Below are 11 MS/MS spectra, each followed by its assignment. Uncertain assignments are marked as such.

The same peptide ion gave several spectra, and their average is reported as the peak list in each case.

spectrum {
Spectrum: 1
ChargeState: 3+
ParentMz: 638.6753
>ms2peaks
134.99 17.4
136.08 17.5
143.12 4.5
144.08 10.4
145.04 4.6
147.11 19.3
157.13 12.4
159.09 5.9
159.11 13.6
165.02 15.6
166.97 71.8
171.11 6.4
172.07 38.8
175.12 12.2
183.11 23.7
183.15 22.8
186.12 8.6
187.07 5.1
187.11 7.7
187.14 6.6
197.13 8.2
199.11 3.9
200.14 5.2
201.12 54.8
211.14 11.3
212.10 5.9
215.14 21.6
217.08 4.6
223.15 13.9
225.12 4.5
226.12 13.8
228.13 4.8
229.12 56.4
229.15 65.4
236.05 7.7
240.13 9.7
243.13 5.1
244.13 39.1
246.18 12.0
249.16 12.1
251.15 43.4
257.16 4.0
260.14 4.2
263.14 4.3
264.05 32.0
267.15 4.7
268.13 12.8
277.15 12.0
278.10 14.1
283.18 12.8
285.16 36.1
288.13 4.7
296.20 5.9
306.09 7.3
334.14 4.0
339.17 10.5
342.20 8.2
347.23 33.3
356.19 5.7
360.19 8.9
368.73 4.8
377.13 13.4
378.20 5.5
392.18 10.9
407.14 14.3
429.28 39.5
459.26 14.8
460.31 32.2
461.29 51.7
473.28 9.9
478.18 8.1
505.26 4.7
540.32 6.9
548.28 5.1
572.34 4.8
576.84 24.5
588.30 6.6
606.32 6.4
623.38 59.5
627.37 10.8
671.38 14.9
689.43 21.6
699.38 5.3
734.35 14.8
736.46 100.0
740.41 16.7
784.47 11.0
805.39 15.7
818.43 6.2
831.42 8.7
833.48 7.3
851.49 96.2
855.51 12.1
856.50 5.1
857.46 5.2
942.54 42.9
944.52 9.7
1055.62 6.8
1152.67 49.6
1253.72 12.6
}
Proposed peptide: NGLAC(+57.02)I(+31.99)TPISALNQPGKK, near certain
Modifications: carbamidomethylation on C5 and dioxidation on I6; Molecular formula: C81H140N24O27S; Monoisotopic mass: 1913.0040 Da; Protein: Succinate dehydrogenase iron-sulfur subunit (sdhB, P07014); Protein's organism: Escherichia coli
Ion assignments:
a_2	144.08
y_1	147.11
b_2	172.07
a_3	257.16
b_3-H2O	267.15
b_3-NH3	268.13
internal PGK	283.18
b_3	285.16
b_4-NH3	339.17
b_4	356.19
y_4	429.28
y_5-NH3	540.32
y_11^2	576.84
y_12^2	627.37
y_6	671.38
y_7	784.47
y_8	855.51
y_8 M+1	856.50
y_9	942.54
y_10	1055.62
y_11	1152.67
y_12	1253.72

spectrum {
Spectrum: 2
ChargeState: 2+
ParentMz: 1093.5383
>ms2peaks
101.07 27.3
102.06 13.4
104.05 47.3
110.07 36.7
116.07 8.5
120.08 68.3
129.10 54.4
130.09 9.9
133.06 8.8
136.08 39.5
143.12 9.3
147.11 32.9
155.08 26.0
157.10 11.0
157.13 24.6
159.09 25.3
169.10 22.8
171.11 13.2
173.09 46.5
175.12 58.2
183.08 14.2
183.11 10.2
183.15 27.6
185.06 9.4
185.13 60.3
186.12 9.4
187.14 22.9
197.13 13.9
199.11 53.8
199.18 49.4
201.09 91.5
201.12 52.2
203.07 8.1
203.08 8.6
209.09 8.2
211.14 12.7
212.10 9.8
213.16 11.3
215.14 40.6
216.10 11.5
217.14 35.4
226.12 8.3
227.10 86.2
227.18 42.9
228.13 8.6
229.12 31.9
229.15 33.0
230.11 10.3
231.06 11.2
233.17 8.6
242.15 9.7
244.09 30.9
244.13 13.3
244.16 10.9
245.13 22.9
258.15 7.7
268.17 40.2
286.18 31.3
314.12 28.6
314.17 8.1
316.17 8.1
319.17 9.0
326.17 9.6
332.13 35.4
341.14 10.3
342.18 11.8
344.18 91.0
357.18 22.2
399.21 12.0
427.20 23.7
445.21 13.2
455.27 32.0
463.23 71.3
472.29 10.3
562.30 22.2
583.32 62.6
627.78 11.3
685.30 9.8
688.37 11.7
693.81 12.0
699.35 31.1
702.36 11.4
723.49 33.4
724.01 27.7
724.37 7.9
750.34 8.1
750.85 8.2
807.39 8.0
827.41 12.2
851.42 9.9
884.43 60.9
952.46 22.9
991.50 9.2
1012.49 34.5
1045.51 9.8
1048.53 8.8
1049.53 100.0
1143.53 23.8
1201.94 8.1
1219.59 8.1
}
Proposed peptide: EAMLLLLDQM(+15.99)QGQHVGSGSR, near certain
Modifications: oxidation on M10; Molecular formula: C90H152N28O31S2; Monoisotopic mass: 2185.0620 Da; Protein: HTH-type transcriptional repressor CytR (cytR, P0ACN7); Protein's organism: Escherichia coli
Ion assignments:
Imm-Q	101.07
a_1	102.06
Imm-M	104.05
Imm-H	110.07
a_2	173.09
y_1	175.12
b_2-H2O	183.08
b_2	201.09
internal VGS-H2O	226.12
internal VGS	244.13
b_3-H2O	314.12
internal AML	316.17
y_3	319.17
b_3	332.13
internal LDQ	357.18
b_4-H2O	427.20
b_4	445.21
y_5	463.23
y_6	562.30
y_7	699.35
y_8	827.41
y_9	884.43
y_10	1012.49

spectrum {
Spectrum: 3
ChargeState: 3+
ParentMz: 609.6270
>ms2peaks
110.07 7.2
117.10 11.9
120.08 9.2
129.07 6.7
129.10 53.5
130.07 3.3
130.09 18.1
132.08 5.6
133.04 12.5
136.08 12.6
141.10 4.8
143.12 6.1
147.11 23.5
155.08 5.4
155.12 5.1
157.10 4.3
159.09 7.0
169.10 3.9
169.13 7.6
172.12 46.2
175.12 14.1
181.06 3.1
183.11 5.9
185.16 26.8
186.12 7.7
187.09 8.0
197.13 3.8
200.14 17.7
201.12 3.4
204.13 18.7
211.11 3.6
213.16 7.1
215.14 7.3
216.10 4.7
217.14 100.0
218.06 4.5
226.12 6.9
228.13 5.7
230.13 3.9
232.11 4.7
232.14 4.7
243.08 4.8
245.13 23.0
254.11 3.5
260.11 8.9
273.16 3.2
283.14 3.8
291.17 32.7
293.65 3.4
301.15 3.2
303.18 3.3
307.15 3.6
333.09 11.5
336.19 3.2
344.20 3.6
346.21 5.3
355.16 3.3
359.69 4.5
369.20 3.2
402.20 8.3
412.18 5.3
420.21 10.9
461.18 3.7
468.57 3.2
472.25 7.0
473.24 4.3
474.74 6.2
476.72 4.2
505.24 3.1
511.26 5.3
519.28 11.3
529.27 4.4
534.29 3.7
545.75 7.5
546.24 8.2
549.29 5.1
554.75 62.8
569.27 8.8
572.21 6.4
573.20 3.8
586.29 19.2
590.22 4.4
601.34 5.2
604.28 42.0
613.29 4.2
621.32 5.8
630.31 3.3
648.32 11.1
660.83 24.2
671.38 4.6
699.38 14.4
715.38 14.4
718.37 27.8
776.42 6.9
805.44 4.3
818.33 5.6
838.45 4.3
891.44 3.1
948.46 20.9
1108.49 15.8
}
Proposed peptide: VPYM(+15.99)LVC(+57.02)GDKEVESGK, near certain
Modifications: oxidation on M4 and carbamidomethylation on C7; Molecular formula: C78H127N19O27S2; Monoisotopic mass: 1825.8590 Da; Protein: Threonine--tRNA ligase (thrS, P0A8M3); Protein's organism: Escherichia coli
Ion assignments:
y_1-H2O	129.10
y_1-NH3	130.09
Imm-C(cam)	133.04
Imm-Y	136.08
y_1	147.11
a_2	169.13
y_2-H2O	186.12
b_2	197.13
y_2	204.13
y_3-H2O	273.16
y_3	291.17
internal GDK	301.15
internal C(+57.02)GD	333.09
y_4-H2O	402.20
y_4	420.21
internal C(+57.02)GDK	461.18
y_9^2	474.74
y_5	519.28
y_10-H2O^2	545.75
y_10-NH3^2	546.24
y_10^2	554.75
y_11^2	604.28
y_6-H2O	630.31
y_6	648.32
y_12^2	660.83
y_7	776.42
y_8	891.44
y_9	948.46
y_10	1108.49

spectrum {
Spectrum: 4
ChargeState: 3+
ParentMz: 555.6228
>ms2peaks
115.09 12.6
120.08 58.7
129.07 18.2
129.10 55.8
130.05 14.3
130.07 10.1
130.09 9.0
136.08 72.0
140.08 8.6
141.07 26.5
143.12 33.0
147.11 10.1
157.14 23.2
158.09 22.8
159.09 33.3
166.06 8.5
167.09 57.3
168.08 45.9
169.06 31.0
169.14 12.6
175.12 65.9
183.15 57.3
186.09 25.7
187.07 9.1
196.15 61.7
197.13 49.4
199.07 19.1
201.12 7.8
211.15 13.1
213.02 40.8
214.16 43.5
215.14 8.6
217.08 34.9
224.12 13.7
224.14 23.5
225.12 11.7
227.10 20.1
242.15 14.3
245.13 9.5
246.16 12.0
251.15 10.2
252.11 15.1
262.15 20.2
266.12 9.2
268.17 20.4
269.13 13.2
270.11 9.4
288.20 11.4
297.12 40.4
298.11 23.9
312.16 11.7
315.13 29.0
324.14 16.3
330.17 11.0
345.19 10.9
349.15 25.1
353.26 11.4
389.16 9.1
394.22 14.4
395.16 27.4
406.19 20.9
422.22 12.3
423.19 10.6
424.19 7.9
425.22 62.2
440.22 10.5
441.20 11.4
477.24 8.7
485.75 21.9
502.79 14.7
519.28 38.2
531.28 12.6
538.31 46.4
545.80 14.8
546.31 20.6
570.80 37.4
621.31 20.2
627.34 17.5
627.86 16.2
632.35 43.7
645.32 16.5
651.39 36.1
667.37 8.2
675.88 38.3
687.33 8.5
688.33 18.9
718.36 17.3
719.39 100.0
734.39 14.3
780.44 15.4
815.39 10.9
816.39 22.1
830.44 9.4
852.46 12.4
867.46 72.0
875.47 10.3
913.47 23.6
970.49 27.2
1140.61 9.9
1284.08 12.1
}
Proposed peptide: QGEPLGLGH(+57.02)SILC(+57.02)AR, near certain
Modifications: carbamidomethylation on H9 and carbamidomethylation on C13; Molecular formula: C70H117N23O22S; Monoisotopic mass: 1663.8464 Da; Protein: UTP--glucose-1-phosphate uridylyltransferase (galF, P0AAB6); Protein's organism: Escherichia coli
Ion assignments:
a_2	158.09
b_2-H2O	168.08
b_2-NH3	169.06
y_1	175.12
b_2	186.09
y_2	246.16
internal PLG	268.17
b_3-H2O	297.12
b_3-NH3	298.11
b_3	315.13
y_3-NH3	389.16
b_4-NH3	395.16
y_3	406.19
internal GLGH(+57.02)	422.22
y_8-NH3^2	477.24
y_8^2	485.75
y_4	519.28
y_10^2	570.80
y_11^2	627.34
y_5	632.35
y_12^2	675.88
y_6	719.39
b_8-H2O	734.39
y_7	913.47
y_8	970.49
y_10	1140.61

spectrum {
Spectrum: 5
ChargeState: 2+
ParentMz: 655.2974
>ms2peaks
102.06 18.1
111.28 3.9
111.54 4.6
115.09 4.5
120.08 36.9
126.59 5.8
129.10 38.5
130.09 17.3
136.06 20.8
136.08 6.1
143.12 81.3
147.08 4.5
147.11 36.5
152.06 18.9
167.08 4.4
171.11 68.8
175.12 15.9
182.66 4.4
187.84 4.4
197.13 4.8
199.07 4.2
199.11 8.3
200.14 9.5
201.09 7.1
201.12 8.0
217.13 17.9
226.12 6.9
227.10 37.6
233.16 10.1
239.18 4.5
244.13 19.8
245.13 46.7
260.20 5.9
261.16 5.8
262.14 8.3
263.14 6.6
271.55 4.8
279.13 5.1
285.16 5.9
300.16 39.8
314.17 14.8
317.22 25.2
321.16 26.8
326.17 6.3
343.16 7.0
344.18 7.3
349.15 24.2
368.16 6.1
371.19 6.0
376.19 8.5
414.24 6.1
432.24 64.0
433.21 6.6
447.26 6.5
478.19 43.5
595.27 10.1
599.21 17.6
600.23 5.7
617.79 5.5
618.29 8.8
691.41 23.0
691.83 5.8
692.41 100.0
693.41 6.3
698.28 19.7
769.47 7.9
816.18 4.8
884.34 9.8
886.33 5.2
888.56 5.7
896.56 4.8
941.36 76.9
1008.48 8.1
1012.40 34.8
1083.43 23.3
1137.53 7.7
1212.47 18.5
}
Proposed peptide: AVEAAGGEVCM(+15.99)TR, very likely
Modifications: oxidation on M11; Molecular formula: C51H88N16O20S2; Monoisotopic mass: 1308.5802 Da; Protein: 3-deoxy-manno-octulosonate cytidylyltransferase (kdsB, P04951); Protein's organism: Escherichia coli
Ion assignments:
Imm-E	102.06
a_2	143.12
b_2	171.11
y_1	175.12
b_3	300.16
b_4	371.19

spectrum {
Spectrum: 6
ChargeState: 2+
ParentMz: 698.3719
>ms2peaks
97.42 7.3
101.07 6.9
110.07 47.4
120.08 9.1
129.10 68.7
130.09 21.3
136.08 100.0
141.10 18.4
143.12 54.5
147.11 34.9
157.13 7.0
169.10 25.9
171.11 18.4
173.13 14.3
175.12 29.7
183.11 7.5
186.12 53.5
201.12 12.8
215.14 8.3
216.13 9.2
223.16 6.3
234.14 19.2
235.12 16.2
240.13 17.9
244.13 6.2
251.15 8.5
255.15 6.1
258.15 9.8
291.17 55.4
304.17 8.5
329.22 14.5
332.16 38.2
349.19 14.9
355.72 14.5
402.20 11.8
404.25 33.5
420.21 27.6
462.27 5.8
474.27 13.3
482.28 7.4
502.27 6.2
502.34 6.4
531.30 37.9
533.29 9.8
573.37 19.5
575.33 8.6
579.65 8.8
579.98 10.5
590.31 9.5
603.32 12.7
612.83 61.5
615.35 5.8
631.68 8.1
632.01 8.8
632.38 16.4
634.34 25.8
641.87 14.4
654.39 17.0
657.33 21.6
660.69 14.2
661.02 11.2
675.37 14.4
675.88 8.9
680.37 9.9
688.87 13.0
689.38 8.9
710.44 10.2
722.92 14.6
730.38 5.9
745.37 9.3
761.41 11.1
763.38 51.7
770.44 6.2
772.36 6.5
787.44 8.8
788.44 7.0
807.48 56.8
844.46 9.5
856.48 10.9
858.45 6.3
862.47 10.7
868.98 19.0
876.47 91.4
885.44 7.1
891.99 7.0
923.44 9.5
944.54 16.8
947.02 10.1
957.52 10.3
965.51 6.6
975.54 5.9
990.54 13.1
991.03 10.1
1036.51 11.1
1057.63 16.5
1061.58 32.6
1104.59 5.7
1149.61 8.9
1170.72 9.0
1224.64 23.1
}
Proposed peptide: GIYK(+58.01)LETIEGSK, likely; GIYK(+58.01)LETLEGSK, long shot
Ion assignments for the leading candidate:
y_1-H2O	129.10
y_1-NH3	130.09
Imm-Y	136.08
a_2	143.12
y_1	147.11
b_2	171.11
y_2-H2O	216.13
y_2	234.14
y_3	291.17
y_4-H2O	402.20
y_4	420.21
b_4-H2O	502.27
y_5	533.29
b_5-H2O	615.35
y_6	634.34
b_6-NH3	745.37
y_7	763.38
y_8-H2O	858.45
y_8	876.47

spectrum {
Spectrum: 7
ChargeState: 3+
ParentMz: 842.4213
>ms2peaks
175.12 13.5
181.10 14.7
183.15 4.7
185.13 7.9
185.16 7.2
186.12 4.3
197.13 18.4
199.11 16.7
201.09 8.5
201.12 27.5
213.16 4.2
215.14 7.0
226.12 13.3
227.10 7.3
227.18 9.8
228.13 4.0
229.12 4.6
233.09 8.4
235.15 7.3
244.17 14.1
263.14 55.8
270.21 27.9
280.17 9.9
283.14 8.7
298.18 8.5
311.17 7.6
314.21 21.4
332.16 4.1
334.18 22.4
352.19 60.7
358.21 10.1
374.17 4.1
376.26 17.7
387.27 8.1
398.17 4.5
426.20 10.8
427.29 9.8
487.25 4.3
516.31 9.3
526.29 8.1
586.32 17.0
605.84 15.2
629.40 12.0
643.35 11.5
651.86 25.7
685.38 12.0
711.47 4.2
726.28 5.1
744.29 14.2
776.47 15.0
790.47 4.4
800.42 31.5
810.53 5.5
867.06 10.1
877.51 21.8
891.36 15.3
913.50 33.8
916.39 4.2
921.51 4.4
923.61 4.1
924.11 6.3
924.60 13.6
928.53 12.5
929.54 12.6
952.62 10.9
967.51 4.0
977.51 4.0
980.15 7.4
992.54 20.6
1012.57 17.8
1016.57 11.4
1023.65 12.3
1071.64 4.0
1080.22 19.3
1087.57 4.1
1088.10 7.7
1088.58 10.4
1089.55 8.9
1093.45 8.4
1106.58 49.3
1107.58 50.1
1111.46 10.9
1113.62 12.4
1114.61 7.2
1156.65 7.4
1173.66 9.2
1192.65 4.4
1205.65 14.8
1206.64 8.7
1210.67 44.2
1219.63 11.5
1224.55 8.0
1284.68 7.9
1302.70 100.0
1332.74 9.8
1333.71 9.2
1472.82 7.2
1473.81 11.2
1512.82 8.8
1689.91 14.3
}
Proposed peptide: C(+57.02)SVNGPQFYGLPVNDTFIELVR, near certain
Modifications: carbamidomethylation on C1; Molecular formula: C114H173N29O34S; Monoisotopic mass: 2524.2420 Da; Protein: Dihydroorotase (pyrC, P05020); Protein's organism: Escherichia coli
Ion assignments:
y_1	175.12
internal GPQ	283.14
internal PVN	311.17
internal YGL	334.18
y_3	387.27
internal PVND	426.20
y_4	516.31
y_5	629.40
y_11-NH3^2	643.35
y_11^2	651.86
b_7-NH3	726.28
y_6	776.47
y_7	877.51
y_8	992.54
y_9-H2O	1088.58
y_9-NH3	1089.55
y_9	1106.58
y_9 M+1	1107.58
y_10	1205.65
y_10 M+1	1206.64
y_11	1302.70
y_13	1472.82
y_13 M+1	1473.81

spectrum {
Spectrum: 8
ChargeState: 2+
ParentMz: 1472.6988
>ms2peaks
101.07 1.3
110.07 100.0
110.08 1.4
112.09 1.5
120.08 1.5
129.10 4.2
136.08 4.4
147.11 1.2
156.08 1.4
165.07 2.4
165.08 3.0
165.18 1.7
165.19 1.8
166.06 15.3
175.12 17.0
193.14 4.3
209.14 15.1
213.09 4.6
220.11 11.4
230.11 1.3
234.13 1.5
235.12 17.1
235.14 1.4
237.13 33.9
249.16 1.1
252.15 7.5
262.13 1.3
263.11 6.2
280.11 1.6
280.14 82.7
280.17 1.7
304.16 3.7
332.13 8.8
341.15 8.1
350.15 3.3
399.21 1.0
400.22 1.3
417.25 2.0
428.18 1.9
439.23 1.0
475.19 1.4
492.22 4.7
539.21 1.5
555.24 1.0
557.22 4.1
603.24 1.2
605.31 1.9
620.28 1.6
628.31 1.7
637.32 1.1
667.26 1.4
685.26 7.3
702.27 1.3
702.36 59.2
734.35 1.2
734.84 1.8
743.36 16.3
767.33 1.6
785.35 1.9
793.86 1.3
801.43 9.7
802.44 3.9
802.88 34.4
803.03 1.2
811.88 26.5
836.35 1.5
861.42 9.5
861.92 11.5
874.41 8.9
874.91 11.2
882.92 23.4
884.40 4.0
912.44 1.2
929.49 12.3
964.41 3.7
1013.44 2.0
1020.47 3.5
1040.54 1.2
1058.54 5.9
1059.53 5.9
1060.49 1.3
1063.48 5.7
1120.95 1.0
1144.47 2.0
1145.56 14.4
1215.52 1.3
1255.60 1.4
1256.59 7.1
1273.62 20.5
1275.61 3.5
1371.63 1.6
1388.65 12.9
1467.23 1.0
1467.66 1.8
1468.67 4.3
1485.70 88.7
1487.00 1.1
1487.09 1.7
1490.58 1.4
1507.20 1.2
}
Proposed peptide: M(+15.99)RHYEIVFMVHPDQSEQVPGMIER, toss-up; MRHYEIVFM(+15.99)VHPDQSEQVPGMIER, toss-up
Protein: Small ribosomal subunit protein bS6 (rpsF, P02358); Protein's organism: Escherichia coli
Ion assignments for the leading candidate:
Imm-Q	101.07
Imm-H	110.07
Imm-R-NH3	112.09
Imm-F	120.08
Imm-Y	136.08
y_1	175.12
internal VH-CO	209.14
internal PD	213.09
internal HP	235.12
internal VH	237.13
y_2	304.16
internal PDQ	341.15
internal HPD	350.15
internal PGMI	399.21
y_3-NH3	400.22
y_3	417.25
internal PDQS	428.18
internal PDQSE	557.22
y_5	605.31
y_6	702.36
y_13-H2O^2	734.35
y_13-NH3^2	734.84
y_13^2	743.36
y_7	801.43
y_7 M+1	802.44
y_14-H2O^2	802.88
y_14^2	811.88
y_15^2	861.42
y_15^2 M+1	861.92
y_8	929.49
y_9	1058.54
y_9 M+1	1059.53
b_17-H2O^2	1063.48
y_10	1145.56
y_11-NH3	1256.59
y_11	1273.62
y_12-NH3	1371.63
y_12	1388.65
y_13-NH3	1468.67
y_13	1485.70

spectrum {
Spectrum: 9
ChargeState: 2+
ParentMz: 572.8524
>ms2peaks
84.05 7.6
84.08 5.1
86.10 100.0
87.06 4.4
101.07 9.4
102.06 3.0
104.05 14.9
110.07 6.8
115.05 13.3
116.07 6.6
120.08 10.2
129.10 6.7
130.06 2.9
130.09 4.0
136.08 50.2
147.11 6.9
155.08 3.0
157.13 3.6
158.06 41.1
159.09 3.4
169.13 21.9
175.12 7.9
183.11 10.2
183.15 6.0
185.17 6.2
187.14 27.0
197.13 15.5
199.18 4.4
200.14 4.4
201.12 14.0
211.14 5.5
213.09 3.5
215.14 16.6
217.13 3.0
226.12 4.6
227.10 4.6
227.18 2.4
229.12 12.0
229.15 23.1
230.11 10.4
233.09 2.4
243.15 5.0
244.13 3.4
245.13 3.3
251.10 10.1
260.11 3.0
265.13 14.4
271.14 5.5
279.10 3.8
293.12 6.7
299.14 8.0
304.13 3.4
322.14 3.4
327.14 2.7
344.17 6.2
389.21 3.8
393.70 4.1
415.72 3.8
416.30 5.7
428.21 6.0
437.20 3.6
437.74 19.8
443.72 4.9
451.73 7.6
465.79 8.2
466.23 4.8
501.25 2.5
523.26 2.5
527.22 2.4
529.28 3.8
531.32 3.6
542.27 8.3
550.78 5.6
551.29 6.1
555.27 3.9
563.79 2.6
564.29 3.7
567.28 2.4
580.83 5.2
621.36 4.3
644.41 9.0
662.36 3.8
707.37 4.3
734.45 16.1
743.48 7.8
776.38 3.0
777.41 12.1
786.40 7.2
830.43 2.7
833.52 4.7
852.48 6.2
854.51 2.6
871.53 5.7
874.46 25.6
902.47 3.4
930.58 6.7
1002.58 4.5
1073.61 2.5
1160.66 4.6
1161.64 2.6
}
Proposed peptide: TIPVIFDIVK, near certain
Modifications: none; Molecular formula: C56H93N11O14; Monoisotopic mass: 1143.6903 Da; Protein: 6-phospho-beta-glucosidase (chbF, P17411); Protein's organism: Escherichia coli
Ion assignments:
Imm-K-NH3	84.08
Imm-L/I	86.10
Imm-F	120.08
y_1-H2O	129.10
y_1-NH3	130.09
y_1	147.11
a_2	187.14
b_2-H2O	197.13
b_2	215.14
y_2-NH3	229.15
y_8^2	465.79
y_5	621.36
y_6	734.45
y_7	833.52

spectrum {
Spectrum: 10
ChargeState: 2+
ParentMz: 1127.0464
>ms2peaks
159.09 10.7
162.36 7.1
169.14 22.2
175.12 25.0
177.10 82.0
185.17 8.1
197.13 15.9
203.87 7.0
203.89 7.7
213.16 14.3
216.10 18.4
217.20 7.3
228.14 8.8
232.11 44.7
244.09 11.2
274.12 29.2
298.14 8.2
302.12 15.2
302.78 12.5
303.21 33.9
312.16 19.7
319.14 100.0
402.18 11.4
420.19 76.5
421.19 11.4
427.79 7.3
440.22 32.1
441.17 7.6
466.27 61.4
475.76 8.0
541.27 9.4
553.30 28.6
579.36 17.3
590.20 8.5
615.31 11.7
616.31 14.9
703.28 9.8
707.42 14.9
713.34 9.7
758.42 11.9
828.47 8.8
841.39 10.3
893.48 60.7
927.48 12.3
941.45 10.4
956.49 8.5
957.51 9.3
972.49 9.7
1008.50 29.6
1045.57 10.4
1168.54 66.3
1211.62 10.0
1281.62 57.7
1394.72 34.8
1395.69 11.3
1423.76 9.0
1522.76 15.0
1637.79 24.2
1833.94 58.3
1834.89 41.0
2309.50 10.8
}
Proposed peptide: (+57.02)-FNTPVDQLLC(+57.02)DGEQIYGVK, near certain
Modifications: carbamidomethylation on the N-terminus and carbamidomethylation on C10; Molecular formula: C99H153N25O33S; Monoisotopic mass: 2252.0783 Da; Protein: D-amino acid dehydrogenase (dadA, P0A6J5); Protein's organism: Escherichia coli
Ion assignments:
internal PV-CO	169.14
a_1	177.10
internal PV	197.13
internal NT	216.10
internal DQ	244.09
internal LC(+57.02)	274.12
b_2-NH3	302.12
y_3	303.21
internal PVD	312.16
b_2	319.14
b_3-H2O	402.18
b_3	420.19
b_3 M+1	421.19
internal PVDQ	440.22
y_4	466.27
internal PVDQL	553.30
y_5	579.36
b_5	616.31
y_6	707.42
b_6-H2O	713.34
b_7-H2O	841.39
y_8	893.48
b_8	972.49
y_9	1008.50
y_10	1168.54
y_11	1281.62
y_12	1394.72
y_13	1522.76
y_14	1637.79
y_16	1833.94

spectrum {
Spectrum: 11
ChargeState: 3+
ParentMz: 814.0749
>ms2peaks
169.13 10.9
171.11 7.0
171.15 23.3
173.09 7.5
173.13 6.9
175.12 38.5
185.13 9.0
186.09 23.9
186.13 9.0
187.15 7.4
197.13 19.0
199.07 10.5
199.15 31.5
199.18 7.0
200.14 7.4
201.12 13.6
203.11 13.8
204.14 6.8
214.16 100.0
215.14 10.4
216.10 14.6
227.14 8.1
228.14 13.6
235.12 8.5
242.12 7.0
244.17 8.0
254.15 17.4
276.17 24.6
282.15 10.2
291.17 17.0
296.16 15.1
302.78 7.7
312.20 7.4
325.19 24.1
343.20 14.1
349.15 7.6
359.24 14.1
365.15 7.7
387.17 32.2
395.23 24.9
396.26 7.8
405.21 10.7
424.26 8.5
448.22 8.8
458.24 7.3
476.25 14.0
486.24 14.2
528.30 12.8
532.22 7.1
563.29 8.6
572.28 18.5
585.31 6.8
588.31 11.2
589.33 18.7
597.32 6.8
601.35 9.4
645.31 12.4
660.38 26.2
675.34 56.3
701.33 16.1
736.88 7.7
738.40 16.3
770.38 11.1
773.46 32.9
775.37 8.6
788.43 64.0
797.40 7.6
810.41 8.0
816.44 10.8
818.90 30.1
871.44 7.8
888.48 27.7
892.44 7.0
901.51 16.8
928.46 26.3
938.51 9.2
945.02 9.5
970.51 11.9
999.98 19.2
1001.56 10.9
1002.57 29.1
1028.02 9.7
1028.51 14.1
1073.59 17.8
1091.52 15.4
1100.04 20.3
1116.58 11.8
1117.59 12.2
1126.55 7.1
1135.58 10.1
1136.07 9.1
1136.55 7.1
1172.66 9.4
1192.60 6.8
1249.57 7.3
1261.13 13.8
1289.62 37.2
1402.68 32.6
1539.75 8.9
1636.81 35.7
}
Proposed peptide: (+57.02)-IATVTNFPHGNDDIDIALAETR, near certain
Modifications: carbamidomethylation on the N-terminus; Molecular formula: C105H166N30O37; Monoisotopic mass: 2439.2030 Da; Protein: Deoxyribose-phosphate aldolase (deoC, P0A6L0); Protein's organism: Escherichia coli
Ion assignments:
b_1	171.11
y_1	175.12
y_3^2	203.11
a_2	214.16
y_2	276.17
b_3-H2O	325.19
b_3	343.20
y_3	405.21
b_4-H2O	424.26
y_4-H2O	458.24
y_4	476.25
y_5	589.33
y_6	660.38
y_14^2	770.38
y_7	773.46
y_15-NH3^2	810.41
y_15^2	818.90
y_8-NH3	871.44
y_8	888.48
y_16^2	892.44
y_18^2	999.98
y_9	1001.56
y_20-NH3^2	1091.52
y_20^2	1100.04
y_10	1116.58
y_10 M+1	1117.59
y_21-H2O^2	1126.55
y_21^2	1135.58
b_11-NH3	1192.60
y_13	1402.68
y_14	1539.75
y_15	1636.81

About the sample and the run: The sample under study is from Escherichia coli. Fragmentation mode: HCD.